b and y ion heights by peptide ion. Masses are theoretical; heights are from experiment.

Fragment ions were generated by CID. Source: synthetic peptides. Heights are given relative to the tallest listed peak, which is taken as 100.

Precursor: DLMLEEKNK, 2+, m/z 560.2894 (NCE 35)
229.118 [37] b2
261.156 [22] y2
360.159 [37] b3
380.714 [6] y6(2+)
389.251 [18] y3
446.234 [94] y7(2+)
473.243 [22] b4
487.237 [2] b8(2+)
502.776 [89] y8(2+)
518.293 [37] y4
602.285 [6] b5
647.336 [62] y5
731.328 [14] b6
760.420 [100] y6
859.423 [31] b7
891.460 [58] y7
973.466 [18] b8

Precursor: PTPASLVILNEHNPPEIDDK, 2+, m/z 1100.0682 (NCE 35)
367.198 [4] b4
377.167 [4] y3
454.230 [3] b5
490.251 [6] y4
567.314 [5] b6
597.275 [1] y10(2+)
619.293 [2] y5
654.297 [1] y11(2+)
666.382 [9] b7
710.839 [1] y12(2+)
716.346 [11] y6
742.399 [2] b14(2+)
767.381 [2] y13(2+)
779.466 [7] b8
813.399 [100] y7
816.915 [4] y14(2+)
855.446 [5] b16(2+)
873.457 [4] y15(2+)
892.550 [12] b9
916.973 [4] y16(2+)
927.442 [23] y8
952.492 [3] y17(2+)
969.502 [31] b18(2+)
1001.018 [69] y18(2+)
1006.593 [6] b10
1027.016 [20] b19(2+)
1051.542 [3] y19(2+)
1064.501 [26] y9
1135.636 [5] b11
1193.543 [11] y10
1272.695 [24] b12
1307.586 [23] y11
1386.738 [75] b13
1420.670 [26] y12
1483.790 [6] b14
1533.754 [21] y13
1580.843 [1] b15
1632.823 [9] y14
1709.886 [8] b16
1745.907 [3] y15
1822.970 [5] b17
1832.939 [1] y16
1903.976 [1] y17
1937.997 [4] b18

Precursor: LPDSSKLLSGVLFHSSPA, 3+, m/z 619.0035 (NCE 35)
187.108 [14] y2
211.144 [1] b2
274.140 [2] y3
323.153 [1] y6(2+)
326.171 [1] b3
361.172 [1] y4
371.211 [2] b7(2+)
379.695 [2] y7(2+)
413.203 [1] b4
427.753 [2] b8(2+)
429.229 [1] y8(2+)
471.269 [2] b9(2+)
498.231 [4] y5
499.779 [3] b10(2+)
500.235 [3] b5
501.256 [3] y10(2+)
605.856 [10] b12(2+)
628.330 [3] b6
645.299 [12] y6
678.388 [3] y13(2+)
679.390 [3] b13(2+)
721.904 [3] y14(2+)
741.414 [4] b7
747.919 [8] b14(2+)
758.383 [15] y7
765.420 [8] y15(2+)
791.435 [9] b15(2+)
822.933 [100] y16(2+)
834.951 [79] b16(2+)
854.498 [7] b8
857.452 [2] y8
871.460 [11] y17(2+)
883.478 [6] b17(2+)
914.473 [4] y9
941.530 [2] b9
998.552 [2] b10
1001.505 [5] y10
1097.620 [2] b11
1114.589 [1] y11
1210.704 [1] b12
1357.773 [1] b13

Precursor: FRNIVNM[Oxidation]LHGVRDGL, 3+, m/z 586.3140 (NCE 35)
189.123 [1] y2
266.156 [1] b4(2+)
280.164 [1] y5(2+)
304.150 [3] y3
304.177 [3] b2
315.690 [1] b5(2+)
372.711 [4] b6(2+)
377.204 [56] y7(2+)
418.220 [4] b3
433.746 [9] y8(2+)
446.229 [21] b7(2+)
460.251 [11] y4
502.771 [28] b8(2+)
507.263 [10] y9(2+)
531.304 [14] b4
559.320 [88] y5
571.300 [34] b9(2+)
599.811 [5] b10(2+)
613.819 [3] y11(2+)
616.341 [100] y6
630.372 [14] b5
649.345 [6] b11(2+)
670.361 [5] y12(2+)
727.383 [12] y13(2+)
727.396 [12] b12(2+)
744.415 [21] b6
753.400 [79] y7
784.909 [2] b13(2+)
805.433 [11] y14(2+)
813.420 [10] b14(2+)
866.484 [10] y8
891.451 [14] b7
1004.535 [23] b8
1013.520 [1] y9
1127.563 [2] y10
1141.594 [1] b9
1226.631 [1] y11

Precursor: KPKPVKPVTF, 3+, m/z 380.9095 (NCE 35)
166.086 [100] y1
226.155 [14] b2
267.134 [25] y2
275.689 [1] b5(2+)
296.179 [1] y5(2+)
339.737 [4] b6(2+)
345.713 [1] y6(2+)
354.250 [18] b3
366.202 [3] y3
388.263 [1] b7(2+)
394.239 [12] y7(2+)
437.797 [23] b8(2+)
451.303 [1] b4
458.287 [5] y8(2+)
463.255 [7] y4
488.321 [98] b9(2+)
506.813 [67] y9(2+)
550.371 [4] b5
591.350 [4] y5
678.466 [1] b6
690.419 [1] y6
775.519 [1] b7
787.471 [10] y7

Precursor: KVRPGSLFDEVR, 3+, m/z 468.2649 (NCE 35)
175.119 [8] y1
202.119 [1] y3(2+)
228.171 [1] b2
241.166 [1] b4(2+)
259.632 [3] y4(2+)
269.677 [1] b5(2+)
274.187 [100] y2
313.193 [2] b6(2+)
333.166 [37] y5(2+)
369.735 [16] b7(2+)
384.272 [4] b3
389.708 [4] y6(2+)
403.230 [42] y3
433.224 [1] y7(2+)
443.269 [12] b8(2+)
461.735 [3] y8(2+)
481.325 [1] b4
500.782 [17] b9(2+)
510.261 [6] y9(2+)
518.257 [81] y4
538.346 [1] b5
565.304 [45] b10(2+)
588.312 [24] y10(2+)
614.838 [7] b11(2+)
625.378 [1] b6
637.846 [98] y11(2+)
665.325 [67] y5
738.462 [6] b7
778.409 [3] y6
865.441 [1] y7
885.531 [1] b8
922.463 [1] y8
1000.557 [1] b9
1019.516 [1] y9
1129.600 [1] b10

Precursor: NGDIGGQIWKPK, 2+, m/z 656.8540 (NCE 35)
244.166 [33] y2
287.099 [27] b3
372.261 [27] y3
400.183 [7] b4
400.245 [7] y6(2+)
428.756 [2] y7(2+)
457.204 [10] b5
457.266 [10] y8(2+)
513.808 [90] y9(2+)
514.226 [90] b6
535.275 [1] b10(2+)
558.340 [28] y4
571.322 [16] y10(2+)
583.801 [5] b11(2+)
599.833 [13] y11(2+)
642.284 [8] b7
671.424 [14] y5
755.368 [17] b8
799.482 [4] y6
856.504 [19] y7
913.525 [100] y8
941.448 [21] b9
1026.609 [24] y9
1069.542 [22] b10
1141.636 [2] y10
1166.595 [3] b11
1198.658 [1] y11

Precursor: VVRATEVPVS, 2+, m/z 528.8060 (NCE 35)
199.144 [1] b2
205.118 [1] y2
264.169 [1] b5(2+)
302.171 [60] y3
355.245 [1] b3
378.224 [5] b7(2+)
401.239 [5] y4
426.282 [2] b4
426.751 [40] b8(2+)
476.285 [57] b9(2+)
479.272 [1] y9(2+)
527.330 [1] b5
631.330 [1] y6
656.373 [6] b6
702.367 [1] y7
755.441 [100] b7
852.494 [1] b8
858.468 [1] y8
951.562 [2] b9
957.536 [1] y9

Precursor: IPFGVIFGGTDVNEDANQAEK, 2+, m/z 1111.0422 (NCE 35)
347.193 [4] y3
358.213 [1] b3
415.234 [3] b4
475.251 [3] y4
514.302 [34] b5
559.260 [1] y10(2+)
589.294 [7] y5
627.386 [25] b6
660.331 [24] y6
667.297 [1] y12(2+)
724.318 [1] y14(2+)
774.455 [18] b7
775.358 [25] y7
797.853 [3] y15(2+)
831.476 [10] b8
854.395 [3] y16(2+)
888.498 [5] b9
904.401 [11] y8
932.440 [3] y18(2+)
989.545 [4] b10
1005.974 [3] y19(2+)
1018.444 [33] y9
1054.500 [34] y20(2+)
1104.572 [1] b11
1117.512 [9] y10
1203.641 [13] b12
1232.539 [23] y11
1317.684 [7] b13
1333.587 [18] y12
1390.608 [36] y13
1446.726 [6] b14
1447.630 [100] y14
1561.753 [13] b15
1594.698 [79] y15
1632.790 [4] b16
1707.782 [34] y16
1746.833 [3] b17
1806.850 [3] y17
1863.872 [6] y18
1874.892 [3] b18
1945.929 [2] b19

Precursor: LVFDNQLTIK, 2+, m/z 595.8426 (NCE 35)
213.160 [15] b2
260.197 [3] y2
360.228 [3] b3
361.245 [11] y3
416.232 [1] y7(2+)
474.329 [5] y4
475.255 [4] b4
489.766 [63] y8(2+)
539.301 [5] y9(2+)
589.298 [1] b5
602.387 [1] y5
716.430 [9] y6
717.357 [5] b6
830.441 [4] b7
831.457 [18] y7
931.488 [2] b8
978.525 [100] y8
1044.572 [3] b9
1077.594 [1] y9

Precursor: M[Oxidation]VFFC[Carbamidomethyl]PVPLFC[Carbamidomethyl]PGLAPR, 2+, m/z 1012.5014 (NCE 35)
343.209 [3] y3
394.180 [5] b3
456.293 [1] y4
513.314 [5] y5
541.248 [5] b4
564.305 [1] y10(2+)
610.367 [14] y6
613.839 [1] y11(2+)
662.366 [1] y12(2+)
701.279 [15] b5
742.381 [18] y13(2+)
770.398 [27] y7
815.915 [6] y14(2+)
889.449 [10] y15(2+)
897.400 [49] b7
917.466 [9] y8
938.984 [1] y16(2+)
994.453 [28] b8
1030.550 [4] y9
1107.537 [9] b9
1127.603 [100] y10
1226.671 [2] y11
1254.605 [16] b10
1323.724 [77] y12
1414.636 [11] b11
1483.755 [37] y13
1630.823 [9] y14
1681.794 [13] b14
1752.831 [11] b15
1777.892 [3] y15

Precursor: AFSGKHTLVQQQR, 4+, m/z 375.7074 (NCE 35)
152.092 [1] y2(2+)
175.119 [11] y1
210.112 [1] b6(3+)
216.122 [6] y3(2+)
219.113 [12] b2
246.134 [1] b5(2+)
280.151 [3] y4(2+)
281.489 [3] b8(3+)
303.178 [51] y2
314.512 [18] b9(3+)
314.664 [18] b6(2+)
329.685 [1] y5(2+)
337.189 [1] y8(3+)
357.198 [100] b10(3+)
363.166 [46] b4
365.188 [2] b7(2+)
379.888 [1] y9(3+)
386.227 [1] y6(2+)
398.895 [1] y10(3+)
399.884 [32] b11(3+)
421.730 [6] b8(2+)
427.906 [29] y11(3+)
431.236 [44] y3
436.751 [7] y7(2+)
442.570 [11] b12(3+)
471.264 [58] b9(2+)
476.928 [6] y12(3+)
491.261 [2] b5
505.281 [1] y8(2+)
535.293 [57] b10(2+)
559.295 [1] y4
569.328 [1] y9(2+)
599.322 [6] b11(2+)
628.320 [1] b6
641.355 [1] y11(2+)
658.363 [1] y5
663.352 [1] b12(2+)
729.368 [1] b7
771.447 [1] y6
842.452 [1] b8
941.520 [1] b9

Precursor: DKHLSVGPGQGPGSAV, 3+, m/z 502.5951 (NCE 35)
189.123 [4] y2
191.098 [1] b3(2+)
244.129 [1] b2
247.640 [1] b4(2+)
276.155 [1] y3
291.156 [1] b5(2+)
333.177 [1] y4
340.690 [2] b6(2+)
369.201 [1] b7(2+)
381.188 [1] b3
417.727 [1] b8(2+)
430.230 [2] y5
487.251 [8] y6
494.272 [3] b4
510.267 [2] b10(2+)
538.778 [5] b11(2+)
581.304 [1] b5
587.304 [1] b12(2+)
615.815 [8] b13(2+)
659.331 [25] b14(2+)
672.331 [1] y8
680.373 [2] b6
694.849 [100] b15(2+)
737.394 [1] b7
769.384 [1] y9
826.405 [1] y10
834.447 [1] b8
891.468 [1] b9
925.474 [1] y11
1012.506 [1] y12
1019.527 [1] b10